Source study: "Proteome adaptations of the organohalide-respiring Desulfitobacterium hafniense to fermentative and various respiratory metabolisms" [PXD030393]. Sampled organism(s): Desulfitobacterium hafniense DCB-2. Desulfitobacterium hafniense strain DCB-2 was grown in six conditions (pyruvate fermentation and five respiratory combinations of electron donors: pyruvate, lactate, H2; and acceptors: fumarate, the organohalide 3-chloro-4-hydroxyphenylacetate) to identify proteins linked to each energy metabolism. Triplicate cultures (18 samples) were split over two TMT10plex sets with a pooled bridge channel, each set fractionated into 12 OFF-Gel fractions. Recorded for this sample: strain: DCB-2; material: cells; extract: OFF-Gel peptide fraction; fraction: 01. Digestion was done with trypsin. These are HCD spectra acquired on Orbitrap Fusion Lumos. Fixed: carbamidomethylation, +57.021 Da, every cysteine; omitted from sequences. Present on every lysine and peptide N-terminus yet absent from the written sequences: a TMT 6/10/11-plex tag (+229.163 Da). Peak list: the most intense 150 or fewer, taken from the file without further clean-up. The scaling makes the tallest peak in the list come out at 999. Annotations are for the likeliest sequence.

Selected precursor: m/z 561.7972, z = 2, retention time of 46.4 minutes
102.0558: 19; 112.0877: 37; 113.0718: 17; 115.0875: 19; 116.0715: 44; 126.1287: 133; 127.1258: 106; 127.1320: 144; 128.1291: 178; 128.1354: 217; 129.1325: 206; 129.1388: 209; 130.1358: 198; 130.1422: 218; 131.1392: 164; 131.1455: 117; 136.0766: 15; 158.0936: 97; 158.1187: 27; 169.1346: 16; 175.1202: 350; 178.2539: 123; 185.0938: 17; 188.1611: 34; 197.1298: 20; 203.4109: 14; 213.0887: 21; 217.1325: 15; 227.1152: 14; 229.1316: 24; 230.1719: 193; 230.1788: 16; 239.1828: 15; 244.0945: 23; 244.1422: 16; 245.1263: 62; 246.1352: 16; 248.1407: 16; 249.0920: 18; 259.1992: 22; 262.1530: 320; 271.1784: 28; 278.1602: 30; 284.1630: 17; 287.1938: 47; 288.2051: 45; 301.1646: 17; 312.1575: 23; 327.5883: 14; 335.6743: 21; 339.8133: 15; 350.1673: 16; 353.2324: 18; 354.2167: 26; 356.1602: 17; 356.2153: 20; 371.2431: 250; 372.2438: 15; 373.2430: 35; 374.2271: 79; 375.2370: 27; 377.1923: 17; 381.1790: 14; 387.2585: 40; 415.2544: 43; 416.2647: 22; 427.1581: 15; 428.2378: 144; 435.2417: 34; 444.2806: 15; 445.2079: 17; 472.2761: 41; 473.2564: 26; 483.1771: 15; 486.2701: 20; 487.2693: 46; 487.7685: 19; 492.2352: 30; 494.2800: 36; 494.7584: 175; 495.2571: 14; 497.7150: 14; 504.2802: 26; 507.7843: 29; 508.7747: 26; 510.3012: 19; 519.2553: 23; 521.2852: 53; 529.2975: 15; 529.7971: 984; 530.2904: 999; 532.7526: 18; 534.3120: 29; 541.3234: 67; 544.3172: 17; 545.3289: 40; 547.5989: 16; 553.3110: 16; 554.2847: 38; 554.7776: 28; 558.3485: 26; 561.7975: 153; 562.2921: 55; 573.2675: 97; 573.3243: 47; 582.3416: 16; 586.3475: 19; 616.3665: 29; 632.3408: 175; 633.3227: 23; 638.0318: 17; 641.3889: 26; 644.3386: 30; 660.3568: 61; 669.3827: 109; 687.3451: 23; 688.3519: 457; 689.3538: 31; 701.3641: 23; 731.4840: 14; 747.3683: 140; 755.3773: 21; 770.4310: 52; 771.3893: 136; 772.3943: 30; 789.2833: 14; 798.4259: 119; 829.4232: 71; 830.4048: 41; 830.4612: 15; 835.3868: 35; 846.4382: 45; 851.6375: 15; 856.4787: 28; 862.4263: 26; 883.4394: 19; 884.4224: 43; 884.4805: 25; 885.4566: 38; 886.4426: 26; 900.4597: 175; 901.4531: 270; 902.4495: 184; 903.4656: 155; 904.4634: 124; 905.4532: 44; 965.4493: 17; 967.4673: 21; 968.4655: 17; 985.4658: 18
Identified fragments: 175.1202 -> y1 +R, 288.2051 -> y2 +L, 435.2417 -> y3 +M[+15.9949], 287.1938 -> b1 +G, 415.2544 -> b2 +Q, 472.2761 -> b3 +G, 573.3243 -> b4 +T, 688.3519 -> b5 +D, 835.3868 -> b6 +M[+15.9949], 158.0936 -> y1-NH3, 271.1784 -> y2-NH3, 371.2431 -> y3-CH4SO, 486.2701 -> y4-CH4SO, 644.3386 -> y6-CH4SO, 771.3893 -> b6-CH4SO, 259.1992 -> a1, 387.2585 -> a2, 444.2806 -> a3, 545.3289 -> a4, 660.3568 -> a5, 529.7971 -> precursor-CH4SO²⁺, 561.7975 -> precursor²⁺, 112.0877 -> imm(R-NH3), 230.1719 -> whole tag, 126.1287 -> reporter, 127.1258 -> reporter, 127.1320 -> reporter, 128.1291 -> reporter, 128.1354 -> reporter, 129.1325 -> reporter, 129.1388 -> reporter, 130.1358 -> reporter, 130.1422 -> reporter, 131.1392 -> reporter, 131.1455 -> reporter, 372.2438 -> y3-CH4SO+i, 689.3538 -> b5+i, 772.3943 -> b6-CH4SO+i
Peptide: GQGTDM[+15.9949]LR (high, 99%)
PTMs: oxidation on M6
Calculated monoisotopic mass: 1121.5702 Da
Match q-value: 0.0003
Source protein: Uncharacterized protein (Dhaf_0997, B8FYH0)
Position in protein: 24-31
Stretches of unproven order: none
Probable co-eluting peptide: M[+15.9949]DLQESR [z=2] - 262.1530 -> y2, 492.2352 -> b2, 519.2553 -> y4, 632.3408 -> y5, 747.3683 -> y6, 862.4263 -> b5